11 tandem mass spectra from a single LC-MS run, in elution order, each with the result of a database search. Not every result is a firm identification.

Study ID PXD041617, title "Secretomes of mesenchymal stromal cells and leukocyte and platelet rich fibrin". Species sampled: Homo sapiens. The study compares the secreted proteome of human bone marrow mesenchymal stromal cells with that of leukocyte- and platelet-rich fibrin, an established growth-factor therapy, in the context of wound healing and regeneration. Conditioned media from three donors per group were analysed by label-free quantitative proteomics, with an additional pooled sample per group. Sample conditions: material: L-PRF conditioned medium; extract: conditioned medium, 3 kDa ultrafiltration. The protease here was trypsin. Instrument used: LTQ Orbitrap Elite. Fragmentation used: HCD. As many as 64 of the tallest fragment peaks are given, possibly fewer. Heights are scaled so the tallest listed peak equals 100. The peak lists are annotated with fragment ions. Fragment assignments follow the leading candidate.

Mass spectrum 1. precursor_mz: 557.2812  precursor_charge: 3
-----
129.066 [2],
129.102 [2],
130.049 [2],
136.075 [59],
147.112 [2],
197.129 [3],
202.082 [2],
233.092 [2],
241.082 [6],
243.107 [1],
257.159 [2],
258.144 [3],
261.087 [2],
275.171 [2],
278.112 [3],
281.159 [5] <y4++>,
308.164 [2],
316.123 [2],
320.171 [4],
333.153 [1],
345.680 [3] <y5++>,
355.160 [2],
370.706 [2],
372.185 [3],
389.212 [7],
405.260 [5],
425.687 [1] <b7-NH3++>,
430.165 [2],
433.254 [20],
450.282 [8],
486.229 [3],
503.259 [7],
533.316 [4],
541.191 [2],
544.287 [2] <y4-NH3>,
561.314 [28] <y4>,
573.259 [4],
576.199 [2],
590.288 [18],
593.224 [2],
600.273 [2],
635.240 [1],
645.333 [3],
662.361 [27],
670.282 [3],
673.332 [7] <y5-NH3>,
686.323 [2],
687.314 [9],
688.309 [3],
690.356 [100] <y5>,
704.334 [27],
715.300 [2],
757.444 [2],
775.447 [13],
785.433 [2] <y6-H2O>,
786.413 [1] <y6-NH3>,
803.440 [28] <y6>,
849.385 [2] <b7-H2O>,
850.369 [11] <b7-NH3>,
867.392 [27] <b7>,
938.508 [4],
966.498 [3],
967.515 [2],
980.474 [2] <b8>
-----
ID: QQDETHKLESWLR (probable, 90%)
Monoisotopic mass: 1668.8220 Da
Error: -0.1 ppm
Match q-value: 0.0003
Source protein: Testis-expressed protein 10 (TEX10, Q9NXF1)

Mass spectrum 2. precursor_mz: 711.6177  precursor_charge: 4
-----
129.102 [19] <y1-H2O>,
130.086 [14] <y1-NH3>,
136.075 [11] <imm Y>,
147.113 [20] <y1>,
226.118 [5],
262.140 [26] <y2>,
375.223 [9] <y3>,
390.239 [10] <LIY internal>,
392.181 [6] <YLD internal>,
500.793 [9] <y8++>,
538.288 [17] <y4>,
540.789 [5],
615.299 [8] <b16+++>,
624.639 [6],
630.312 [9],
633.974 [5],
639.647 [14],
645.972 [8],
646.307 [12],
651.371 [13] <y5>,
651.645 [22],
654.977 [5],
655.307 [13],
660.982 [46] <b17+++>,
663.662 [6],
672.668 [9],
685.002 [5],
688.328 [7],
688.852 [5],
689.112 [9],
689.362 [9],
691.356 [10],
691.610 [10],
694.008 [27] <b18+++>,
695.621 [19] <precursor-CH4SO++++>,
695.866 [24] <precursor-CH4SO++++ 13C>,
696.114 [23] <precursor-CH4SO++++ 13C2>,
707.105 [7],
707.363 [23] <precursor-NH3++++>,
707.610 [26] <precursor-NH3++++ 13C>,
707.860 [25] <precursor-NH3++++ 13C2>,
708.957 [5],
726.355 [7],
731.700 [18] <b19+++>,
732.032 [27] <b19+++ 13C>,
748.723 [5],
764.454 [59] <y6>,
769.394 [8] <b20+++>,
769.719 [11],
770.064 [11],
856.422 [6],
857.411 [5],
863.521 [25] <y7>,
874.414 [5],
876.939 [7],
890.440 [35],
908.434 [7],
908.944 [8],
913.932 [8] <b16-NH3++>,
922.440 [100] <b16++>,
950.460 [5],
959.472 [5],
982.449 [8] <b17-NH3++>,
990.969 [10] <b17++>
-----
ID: M(+15.99)LERSNHVSRTEVSSNHVLIYLDK (probable, 90%)
Monoisotopic mass: 2842.4396 Da
Error: +0.7 ppm
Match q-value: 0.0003
Source protein: Alpha-2-macroglobulin (A2M, P01023)

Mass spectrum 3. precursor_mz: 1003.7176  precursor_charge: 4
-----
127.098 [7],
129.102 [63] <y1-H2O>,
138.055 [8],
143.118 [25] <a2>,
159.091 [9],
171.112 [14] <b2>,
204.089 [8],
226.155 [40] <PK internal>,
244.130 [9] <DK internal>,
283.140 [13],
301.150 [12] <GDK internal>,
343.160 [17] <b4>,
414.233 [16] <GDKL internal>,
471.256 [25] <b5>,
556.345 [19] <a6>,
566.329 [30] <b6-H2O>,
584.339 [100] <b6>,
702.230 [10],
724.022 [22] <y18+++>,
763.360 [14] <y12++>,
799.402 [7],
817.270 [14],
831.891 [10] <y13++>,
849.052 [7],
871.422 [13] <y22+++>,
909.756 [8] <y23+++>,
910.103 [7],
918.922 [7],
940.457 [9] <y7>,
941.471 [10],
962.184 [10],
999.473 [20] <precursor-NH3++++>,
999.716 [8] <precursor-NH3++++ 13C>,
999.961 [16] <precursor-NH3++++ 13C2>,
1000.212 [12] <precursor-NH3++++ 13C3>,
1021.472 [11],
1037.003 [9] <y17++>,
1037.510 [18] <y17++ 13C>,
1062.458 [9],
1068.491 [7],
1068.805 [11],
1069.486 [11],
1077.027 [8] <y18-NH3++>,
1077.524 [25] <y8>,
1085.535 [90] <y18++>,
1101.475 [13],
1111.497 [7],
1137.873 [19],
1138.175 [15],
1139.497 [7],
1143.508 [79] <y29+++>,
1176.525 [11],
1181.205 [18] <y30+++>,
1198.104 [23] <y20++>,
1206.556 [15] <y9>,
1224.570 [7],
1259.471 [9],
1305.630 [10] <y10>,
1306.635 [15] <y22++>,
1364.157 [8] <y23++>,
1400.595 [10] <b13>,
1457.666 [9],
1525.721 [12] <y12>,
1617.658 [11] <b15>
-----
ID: AVGDKLPEC(+57.02)EADDGC(+57.02)PKPPEIAHGYVEHSVRYQC(+57.02)K (probable, 90%)
Monoisotopic mass: 4010.8350 Da
Error: +1.6 ppm
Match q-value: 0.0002
Source protein: Haptoglobin (HP, P00738)

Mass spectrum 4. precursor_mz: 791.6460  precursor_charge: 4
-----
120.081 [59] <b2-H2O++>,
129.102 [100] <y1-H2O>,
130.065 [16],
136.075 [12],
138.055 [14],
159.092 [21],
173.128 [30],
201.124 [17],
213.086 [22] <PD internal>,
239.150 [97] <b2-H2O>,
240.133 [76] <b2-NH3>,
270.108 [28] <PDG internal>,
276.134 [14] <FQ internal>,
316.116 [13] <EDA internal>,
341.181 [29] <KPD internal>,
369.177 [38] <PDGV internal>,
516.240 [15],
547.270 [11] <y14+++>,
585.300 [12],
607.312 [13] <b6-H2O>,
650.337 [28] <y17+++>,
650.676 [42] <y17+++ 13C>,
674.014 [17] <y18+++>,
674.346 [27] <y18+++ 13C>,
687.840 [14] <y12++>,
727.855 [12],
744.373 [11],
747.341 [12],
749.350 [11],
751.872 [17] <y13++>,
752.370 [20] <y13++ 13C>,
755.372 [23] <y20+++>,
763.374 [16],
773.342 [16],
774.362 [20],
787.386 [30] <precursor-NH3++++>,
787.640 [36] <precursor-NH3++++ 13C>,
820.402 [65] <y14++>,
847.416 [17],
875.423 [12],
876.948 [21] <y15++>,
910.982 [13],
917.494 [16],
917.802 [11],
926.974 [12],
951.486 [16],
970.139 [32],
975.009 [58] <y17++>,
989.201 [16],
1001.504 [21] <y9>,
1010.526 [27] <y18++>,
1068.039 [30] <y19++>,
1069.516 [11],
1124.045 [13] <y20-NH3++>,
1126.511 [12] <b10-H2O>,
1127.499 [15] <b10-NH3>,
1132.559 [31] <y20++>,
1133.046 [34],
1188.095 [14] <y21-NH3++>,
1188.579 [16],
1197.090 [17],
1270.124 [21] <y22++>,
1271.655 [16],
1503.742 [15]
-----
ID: QKPDGVFQEDAPVIHQEMIGGLRNNNEK (probable, 90%)
Monoisotopic mass: 3162.5516 Da
Error: +1.0 ppm
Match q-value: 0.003
Source protein: Complement C3 (C3, P01024)

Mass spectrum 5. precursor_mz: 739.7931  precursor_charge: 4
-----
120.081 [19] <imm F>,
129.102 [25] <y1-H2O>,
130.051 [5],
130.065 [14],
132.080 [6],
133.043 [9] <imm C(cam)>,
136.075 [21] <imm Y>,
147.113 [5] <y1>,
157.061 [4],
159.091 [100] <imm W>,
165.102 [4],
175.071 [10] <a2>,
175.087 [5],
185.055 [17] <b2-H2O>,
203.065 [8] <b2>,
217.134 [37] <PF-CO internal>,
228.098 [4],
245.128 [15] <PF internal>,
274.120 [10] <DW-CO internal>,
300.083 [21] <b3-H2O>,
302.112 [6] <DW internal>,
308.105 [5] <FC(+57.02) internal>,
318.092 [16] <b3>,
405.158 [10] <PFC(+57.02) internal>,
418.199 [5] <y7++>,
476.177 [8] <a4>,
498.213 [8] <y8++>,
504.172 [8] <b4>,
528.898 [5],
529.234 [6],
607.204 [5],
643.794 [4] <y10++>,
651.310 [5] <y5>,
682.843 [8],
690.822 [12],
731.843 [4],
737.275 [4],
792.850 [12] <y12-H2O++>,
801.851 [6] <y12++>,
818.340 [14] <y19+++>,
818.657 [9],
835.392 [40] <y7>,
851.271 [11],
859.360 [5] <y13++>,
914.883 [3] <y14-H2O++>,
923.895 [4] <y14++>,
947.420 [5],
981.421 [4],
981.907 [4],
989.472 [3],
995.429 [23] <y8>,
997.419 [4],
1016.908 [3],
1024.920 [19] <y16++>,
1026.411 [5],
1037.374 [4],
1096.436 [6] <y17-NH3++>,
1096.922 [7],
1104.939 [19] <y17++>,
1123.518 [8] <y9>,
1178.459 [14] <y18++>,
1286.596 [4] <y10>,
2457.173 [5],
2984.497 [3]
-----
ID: DSDWPFC(+57.02)SDEDW(+15.99)NYKC(+57.02)PSGC(+57.02)RMK (confident, 99%)
Monoisotopic mass: 2955.1357 Da
Error: +2.6 ppm
Source protein: Fibrinogen alpha chain (FGA, P02671)

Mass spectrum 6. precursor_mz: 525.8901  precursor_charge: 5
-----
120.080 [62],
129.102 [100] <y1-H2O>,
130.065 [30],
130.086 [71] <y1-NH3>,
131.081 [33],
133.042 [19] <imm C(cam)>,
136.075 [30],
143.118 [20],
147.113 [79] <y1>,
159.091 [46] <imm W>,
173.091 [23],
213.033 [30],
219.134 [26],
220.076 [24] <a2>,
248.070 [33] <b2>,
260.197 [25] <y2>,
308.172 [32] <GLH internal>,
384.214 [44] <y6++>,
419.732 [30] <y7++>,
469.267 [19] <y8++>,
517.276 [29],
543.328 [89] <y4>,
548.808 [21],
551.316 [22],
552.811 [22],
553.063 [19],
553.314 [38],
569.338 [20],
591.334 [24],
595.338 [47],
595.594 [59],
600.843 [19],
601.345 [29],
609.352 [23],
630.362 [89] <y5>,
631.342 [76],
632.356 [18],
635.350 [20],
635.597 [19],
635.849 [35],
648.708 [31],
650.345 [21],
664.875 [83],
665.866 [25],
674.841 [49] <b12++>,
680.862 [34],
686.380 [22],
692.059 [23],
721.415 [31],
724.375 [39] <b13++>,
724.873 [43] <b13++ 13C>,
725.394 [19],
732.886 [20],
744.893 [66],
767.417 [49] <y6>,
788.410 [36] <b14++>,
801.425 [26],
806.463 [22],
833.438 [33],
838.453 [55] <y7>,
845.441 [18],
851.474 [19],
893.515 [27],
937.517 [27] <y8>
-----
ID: SC(+57.02)GLHQLLRGPEVQLVAHSPWLK (confident, 99%)
Monoisotopic mass: 2624.4009 Da
Error: +5.0 ppm
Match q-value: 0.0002

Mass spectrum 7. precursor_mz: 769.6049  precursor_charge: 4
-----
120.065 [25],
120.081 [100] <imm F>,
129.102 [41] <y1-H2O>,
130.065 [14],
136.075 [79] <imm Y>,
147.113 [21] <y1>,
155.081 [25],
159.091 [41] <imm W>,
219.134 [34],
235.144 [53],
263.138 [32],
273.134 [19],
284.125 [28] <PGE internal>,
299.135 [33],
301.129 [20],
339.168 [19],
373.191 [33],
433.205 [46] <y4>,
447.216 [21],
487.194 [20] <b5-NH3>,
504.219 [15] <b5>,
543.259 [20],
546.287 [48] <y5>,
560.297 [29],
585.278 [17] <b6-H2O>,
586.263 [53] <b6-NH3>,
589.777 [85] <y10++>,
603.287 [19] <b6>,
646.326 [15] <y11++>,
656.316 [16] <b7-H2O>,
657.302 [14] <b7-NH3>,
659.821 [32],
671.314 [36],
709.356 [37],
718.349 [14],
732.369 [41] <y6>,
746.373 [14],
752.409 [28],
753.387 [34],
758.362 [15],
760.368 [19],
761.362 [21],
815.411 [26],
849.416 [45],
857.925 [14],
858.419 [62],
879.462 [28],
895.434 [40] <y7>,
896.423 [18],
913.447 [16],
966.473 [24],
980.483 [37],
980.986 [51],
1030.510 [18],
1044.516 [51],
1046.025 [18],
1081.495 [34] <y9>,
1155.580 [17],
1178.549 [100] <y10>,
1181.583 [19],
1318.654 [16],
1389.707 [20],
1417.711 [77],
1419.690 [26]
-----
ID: QGFGNVATNTDGKNYC(+57.02)GLPGEYWLGNDK (probable, 90%)
Monoisotopic mass: 3074.3828 Da
Error: +2.5 ppm
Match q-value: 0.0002
Source protein: Fibrinogen beta chain (FGB, P02675)

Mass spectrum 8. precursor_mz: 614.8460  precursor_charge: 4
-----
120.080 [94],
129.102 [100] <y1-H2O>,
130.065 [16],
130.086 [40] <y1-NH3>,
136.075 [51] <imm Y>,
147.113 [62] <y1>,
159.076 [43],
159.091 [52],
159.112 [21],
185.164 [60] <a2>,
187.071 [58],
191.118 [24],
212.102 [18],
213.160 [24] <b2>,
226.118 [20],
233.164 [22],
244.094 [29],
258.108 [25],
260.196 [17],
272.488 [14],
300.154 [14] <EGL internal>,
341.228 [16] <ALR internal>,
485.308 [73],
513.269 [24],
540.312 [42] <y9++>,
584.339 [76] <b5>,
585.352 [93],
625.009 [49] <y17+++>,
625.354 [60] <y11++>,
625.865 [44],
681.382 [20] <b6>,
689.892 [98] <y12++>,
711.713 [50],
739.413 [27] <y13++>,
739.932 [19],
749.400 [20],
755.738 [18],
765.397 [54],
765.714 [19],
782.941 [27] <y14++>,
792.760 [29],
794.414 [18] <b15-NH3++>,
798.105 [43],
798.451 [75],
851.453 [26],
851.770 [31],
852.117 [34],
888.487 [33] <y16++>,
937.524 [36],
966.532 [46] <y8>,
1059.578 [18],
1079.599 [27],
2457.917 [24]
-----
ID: VLKDQPPNSVEGLLNALRYTTK (probable, 90%)
Monoisotopic mass: 2455.3435 Da
Error: +4.6 ppm
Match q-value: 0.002
Source protein: CYFIP-related Rac1 interactor B (CYRIB, Q9NUQ9)

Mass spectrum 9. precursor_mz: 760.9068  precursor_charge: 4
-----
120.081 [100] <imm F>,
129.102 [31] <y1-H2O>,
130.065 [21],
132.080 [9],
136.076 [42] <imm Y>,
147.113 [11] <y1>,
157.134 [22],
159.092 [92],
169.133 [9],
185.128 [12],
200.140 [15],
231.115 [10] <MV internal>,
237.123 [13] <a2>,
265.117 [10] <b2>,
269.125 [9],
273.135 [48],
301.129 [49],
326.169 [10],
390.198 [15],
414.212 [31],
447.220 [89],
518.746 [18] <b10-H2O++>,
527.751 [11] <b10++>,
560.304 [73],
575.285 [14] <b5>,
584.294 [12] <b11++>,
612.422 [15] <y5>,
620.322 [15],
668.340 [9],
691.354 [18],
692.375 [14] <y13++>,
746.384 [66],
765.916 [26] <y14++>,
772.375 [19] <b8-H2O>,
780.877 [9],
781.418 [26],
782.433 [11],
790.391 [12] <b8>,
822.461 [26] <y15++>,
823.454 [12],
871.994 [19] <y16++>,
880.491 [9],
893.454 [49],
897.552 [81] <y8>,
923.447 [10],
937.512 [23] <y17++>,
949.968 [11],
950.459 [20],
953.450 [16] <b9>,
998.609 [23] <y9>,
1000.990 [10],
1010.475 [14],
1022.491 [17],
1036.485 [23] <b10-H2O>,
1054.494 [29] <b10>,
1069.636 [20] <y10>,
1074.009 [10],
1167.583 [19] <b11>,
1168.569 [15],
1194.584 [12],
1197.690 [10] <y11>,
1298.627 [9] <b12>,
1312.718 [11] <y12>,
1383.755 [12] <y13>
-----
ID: YTPRGAGSYTIMVLFADQATPTSPIRVK (confident, 99%)
Monoisotopic mass: 3039.5852 Da
Error: +4.2 ppm
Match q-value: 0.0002
Source protein: Filamin-A (FLNA, P21333)
Probable co-eluting peptide: NWIQYKEGFGHLSPTGTTEFWLGNEK (4+), giving b2 at 301.129; y3 at 390.198; b3 at 414.212; y4 at 447.220; y5 at 560.304; y6 at 746.384; y7 at 893.454; y8 at 1022.491

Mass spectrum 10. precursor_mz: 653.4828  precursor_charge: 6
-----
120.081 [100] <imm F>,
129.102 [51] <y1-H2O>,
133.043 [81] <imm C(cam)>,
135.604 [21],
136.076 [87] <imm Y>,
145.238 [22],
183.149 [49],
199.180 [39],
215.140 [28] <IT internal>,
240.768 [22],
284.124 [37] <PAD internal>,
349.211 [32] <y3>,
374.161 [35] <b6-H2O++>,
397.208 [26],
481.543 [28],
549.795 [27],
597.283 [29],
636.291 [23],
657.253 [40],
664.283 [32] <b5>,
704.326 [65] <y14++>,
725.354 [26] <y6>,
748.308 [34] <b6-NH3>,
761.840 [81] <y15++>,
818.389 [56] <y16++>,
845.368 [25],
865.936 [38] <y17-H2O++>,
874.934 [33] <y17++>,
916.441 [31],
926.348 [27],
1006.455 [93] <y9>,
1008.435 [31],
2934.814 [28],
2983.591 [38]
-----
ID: KC(+57.02)PDYTC(+57.02)PITFSSPADITILLDGSASVGSHNFDTTK (possible, 60%)

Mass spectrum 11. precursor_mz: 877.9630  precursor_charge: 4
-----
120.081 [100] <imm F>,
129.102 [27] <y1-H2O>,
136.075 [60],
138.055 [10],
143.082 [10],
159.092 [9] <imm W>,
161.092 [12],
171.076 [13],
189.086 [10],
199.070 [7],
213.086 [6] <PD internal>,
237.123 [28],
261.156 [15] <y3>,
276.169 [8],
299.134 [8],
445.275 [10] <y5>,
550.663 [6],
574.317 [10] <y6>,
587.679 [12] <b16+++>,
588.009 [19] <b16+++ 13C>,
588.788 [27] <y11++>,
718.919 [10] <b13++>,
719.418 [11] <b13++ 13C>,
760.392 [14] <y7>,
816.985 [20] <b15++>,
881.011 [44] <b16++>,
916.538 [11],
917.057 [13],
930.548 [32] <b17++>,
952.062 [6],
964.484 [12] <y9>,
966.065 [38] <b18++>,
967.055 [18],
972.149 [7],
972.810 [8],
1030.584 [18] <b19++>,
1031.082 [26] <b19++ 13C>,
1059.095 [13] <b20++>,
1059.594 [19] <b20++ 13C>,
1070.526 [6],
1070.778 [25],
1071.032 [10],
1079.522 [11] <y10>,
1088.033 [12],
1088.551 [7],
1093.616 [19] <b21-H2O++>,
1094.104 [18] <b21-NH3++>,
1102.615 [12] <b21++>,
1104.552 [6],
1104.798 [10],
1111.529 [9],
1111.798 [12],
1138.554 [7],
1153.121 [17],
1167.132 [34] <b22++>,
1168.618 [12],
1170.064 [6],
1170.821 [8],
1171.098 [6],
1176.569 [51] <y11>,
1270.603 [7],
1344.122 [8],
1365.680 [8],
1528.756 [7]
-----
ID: TGAQELLRVLRAQPVQVAEGSEPDGFWEALGGK (probable, 90%)
Monoisotopic mass: 3507.8110 Da
Error: +3.4 ppm
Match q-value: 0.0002
Source protein: Gelsolin (GSN, P06396)